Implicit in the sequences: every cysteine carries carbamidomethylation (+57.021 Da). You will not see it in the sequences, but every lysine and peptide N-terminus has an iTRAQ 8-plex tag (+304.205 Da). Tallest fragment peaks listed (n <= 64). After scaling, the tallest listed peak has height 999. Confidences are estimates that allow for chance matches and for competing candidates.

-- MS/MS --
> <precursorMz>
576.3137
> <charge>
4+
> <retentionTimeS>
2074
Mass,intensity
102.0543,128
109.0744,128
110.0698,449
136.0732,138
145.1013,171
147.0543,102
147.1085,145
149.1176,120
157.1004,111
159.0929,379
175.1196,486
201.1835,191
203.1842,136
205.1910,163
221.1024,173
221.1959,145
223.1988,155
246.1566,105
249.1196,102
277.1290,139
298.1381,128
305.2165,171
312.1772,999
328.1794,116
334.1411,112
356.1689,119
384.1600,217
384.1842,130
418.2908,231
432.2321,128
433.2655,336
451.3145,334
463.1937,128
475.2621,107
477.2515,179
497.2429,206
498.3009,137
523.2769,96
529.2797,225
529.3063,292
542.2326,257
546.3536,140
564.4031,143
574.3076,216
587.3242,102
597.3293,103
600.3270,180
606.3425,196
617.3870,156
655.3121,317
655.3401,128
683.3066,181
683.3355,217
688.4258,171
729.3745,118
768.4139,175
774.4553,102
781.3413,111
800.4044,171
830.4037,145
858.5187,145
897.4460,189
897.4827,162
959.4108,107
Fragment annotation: 175.1196 -> y1 +R, 246.1566 -> y2 +A, 432.2321 -> y3 +W, 529.2797 -> y4 +P, 600.3270 -> y5 +A, 729.3745 -> y6 +E, 800.4044 -> y7 +A, 897.4460 -> y8 +P, 433.2655 -> b1 +Q, 546.3536 -> b2 +L, 617.3870 -> b3 +A, 688.4258 -> b4 +A, 858.5187 -> b6 +LG, 498.3009 -> b7++ +H, 606.3425 -> b9++ +SE, 597.3293 -> b9-H2O++, 298.1381 -> PAE internal, 102.0543 -> imm(E), 110.0698 -> imm(H), 159.0929 -> imm(W)
ID: QLAALGHSEPPPAEAPWAR
Confidence: 99%
Calculated mass: 2301.2173 Da; Mass error: +3.7 ppm; Intensity explained: 34%; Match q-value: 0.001; Protein: Rho guanine nucleotide exchange factor 2 (ARHGEF2, A0ABI7XCH7); Location: 1054-1072; Observed mass: 2301.226 Da; Stretches of unproven order: L5-G6, S8-E9

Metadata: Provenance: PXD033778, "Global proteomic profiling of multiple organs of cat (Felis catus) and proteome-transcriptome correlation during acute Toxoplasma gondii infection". The sample originates from Felis catus. Recorded for this sample: time: 7 days post-infection. Digestion of the proteins employed trypsin. Spectrometer: TripleTOF 5600.